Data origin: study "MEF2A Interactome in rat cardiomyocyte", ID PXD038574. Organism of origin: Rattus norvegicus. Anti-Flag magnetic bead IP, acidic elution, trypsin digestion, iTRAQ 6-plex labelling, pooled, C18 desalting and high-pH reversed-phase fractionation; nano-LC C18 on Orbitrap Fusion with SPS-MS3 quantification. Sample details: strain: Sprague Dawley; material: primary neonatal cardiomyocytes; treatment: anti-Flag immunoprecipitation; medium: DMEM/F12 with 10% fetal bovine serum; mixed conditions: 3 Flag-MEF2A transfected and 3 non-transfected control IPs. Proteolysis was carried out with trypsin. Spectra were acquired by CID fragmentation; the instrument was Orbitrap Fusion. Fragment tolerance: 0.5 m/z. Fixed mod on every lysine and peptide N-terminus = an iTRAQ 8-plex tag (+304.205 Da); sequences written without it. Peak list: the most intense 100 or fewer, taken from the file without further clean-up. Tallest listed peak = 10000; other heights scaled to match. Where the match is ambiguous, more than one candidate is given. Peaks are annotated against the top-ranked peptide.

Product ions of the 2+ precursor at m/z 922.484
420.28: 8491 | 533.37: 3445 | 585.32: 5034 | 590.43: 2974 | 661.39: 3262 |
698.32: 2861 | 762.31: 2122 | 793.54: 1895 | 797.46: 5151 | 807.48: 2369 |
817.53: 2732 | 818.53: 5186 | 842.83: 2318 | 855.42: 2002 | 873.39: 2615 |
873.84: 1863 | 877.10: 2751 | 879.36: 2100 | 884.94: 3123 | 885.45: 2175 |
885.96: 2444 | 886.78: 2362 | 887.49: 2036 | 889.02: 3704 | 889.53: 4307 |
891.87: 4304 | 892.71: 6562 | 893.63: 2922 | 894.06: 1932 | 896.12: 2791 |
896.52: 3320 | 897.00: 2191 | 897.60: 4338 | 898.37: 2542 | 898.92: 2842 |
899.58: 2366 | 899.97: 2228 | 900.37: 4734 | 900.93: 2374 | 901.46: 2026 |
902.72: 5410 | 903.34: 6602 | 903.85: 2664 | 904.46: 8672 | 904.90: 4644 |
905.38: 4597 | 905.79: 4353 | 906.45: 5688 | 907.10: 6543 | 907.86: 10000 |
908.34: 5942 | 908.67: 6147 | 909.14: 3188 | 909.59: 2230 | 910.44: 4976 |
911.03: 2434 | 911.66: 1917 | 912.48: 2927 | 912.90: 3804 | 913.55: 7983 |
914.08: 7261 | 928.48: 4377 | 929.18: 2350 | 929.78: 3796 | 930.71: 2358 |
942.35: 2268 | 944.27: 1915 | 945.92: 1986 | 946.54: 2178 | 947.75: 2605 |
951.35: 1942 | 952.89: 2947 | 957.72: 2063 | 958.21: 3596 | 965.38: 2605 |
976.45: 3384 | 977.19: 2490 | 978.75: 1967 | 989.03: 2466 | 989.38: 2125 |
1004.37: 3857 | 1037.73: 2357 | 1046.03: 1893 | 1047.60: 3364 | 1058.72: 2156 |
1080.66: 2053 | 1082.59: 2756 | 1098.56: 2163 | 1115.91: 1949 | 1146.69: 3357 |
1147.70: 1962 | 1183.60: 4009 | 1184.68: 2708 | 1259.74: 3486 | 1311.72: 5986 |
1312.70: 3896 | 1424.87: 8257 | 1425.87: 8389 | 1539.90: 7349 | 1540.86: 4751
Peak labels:
585.32  y5
698.32  y6 +L
797.46  y7 +V
896.52  y8 +V
1082.59  y9 +W
1183.60  y10 +T
1311.72  y12 +GA
1424.87  y13 +L
420.28  b1 +D
533.37  b2 +L
590.43  b3 +G
661.39  b4 +A
1047.60  b7 +TWV
1146.69  b8 +V
1259.74  b9 +L
913.55  prec-H2O(2+)
1147.70  b8+i
1184.68  y10+i
1312.70  y12+i
ID: DLGATWVVLGHSER
Certainty: 99%
Modifications: only the fixed ones
Formula: C75[13C]7H130N23[15N]O24
Calculated monoisotopic mass: 1842.9895 Da
Explained intensity: 23%
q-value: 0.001
Residues the ladder does not order: G10-R14